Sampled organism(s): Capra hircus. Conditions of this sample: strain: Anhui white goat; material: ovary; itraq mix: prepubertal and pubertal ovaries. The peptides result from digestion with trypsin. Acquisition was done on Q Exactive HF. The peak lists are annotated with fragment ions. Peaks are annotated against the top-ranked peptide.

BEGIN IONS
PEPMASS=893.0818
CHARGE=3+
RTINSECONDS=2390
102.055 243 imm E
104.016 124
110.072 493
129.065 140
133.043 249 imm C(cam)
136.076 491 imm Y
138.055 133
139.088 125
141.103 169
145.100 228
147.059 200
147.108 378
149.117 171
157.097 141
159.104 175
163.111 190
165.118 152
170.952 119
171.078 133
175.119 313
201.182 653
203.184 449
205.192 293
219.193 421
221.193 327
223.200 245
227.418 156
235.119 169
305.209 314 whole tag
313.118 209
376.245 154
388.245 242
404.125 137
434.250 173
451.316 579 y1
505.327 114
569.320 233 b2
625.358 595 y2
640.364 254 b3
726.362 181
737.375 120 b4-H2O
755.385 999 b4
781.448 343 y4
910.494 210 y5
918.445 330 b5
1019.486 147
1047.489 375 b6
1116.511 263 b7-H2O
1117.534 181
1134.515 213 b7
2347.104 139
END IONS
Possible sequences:
- [iTRAQ8plex]-TYADYESVNEC[Carbamidomethyl]MEGVC[Propionamide]K[iTRAQ8plex] (90%)
Precursor error: -3.6 ppm
Explained intensity: 43%
Backbone bonds with an ion: 10 of 16
Observed mass: 2676.224 Da